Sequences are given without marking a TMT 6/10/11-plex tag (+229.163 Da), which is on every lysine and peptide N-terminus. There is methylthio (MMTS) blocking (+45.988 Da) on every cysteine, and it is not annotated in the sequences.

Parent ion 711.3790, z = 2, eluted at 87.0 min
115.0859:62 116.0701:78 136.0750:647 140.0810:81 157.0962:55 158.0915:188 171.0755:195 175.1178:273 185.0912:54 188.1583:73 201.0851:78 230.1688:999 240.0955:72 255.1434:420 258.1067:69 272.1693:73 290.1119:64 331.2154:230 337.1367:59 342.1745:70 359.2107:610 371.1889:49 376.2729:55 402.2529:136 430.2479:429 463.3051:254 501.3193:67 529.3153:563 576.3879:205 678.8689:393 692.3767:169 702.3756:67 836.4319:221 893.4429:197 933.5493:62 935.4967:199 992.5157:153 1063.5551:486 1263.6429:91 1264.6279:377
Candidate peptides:
#1 EAVYSGVQSPR (0.99)
PTMs: only the fixed ones | Elemental formula: C59[13C]4H101N16[15N]O20 | Theoretical neutral mass: 1420.7513 Da | Error: -5.5 ppm | Bonds covered: 9 of 10 | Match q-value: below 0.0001 | Observed mass: 1420.743 Da
Assignments: Imm-Y 136.08 | int. GV 157.10 | y1-NH3 158.09 | y1 175.12 | int. SP 185.09 | cleaved tag 230.17 | y2-NH3 255.14 | y2 272.17 | a1 331.22 | y3-NH3 342.17 | b1 359.21 | a2 402.25 | b2 430.25 | a3 501.32 | b3 529.32 | b4 692.38 | precursor-H2O++ 702.38 | b6 836.43 | y8 893.44 | b7 935.50 | y9 992.52 | b8 1063.56

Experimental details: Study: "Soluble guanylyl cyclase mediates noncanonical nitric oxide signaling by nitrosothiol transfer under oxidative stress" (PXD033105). Species in the dataset: Mus musculus and Rattus norvegicus. Cleaved with trypsin. Tandem mass spectra were obtained on Q Exactive HF.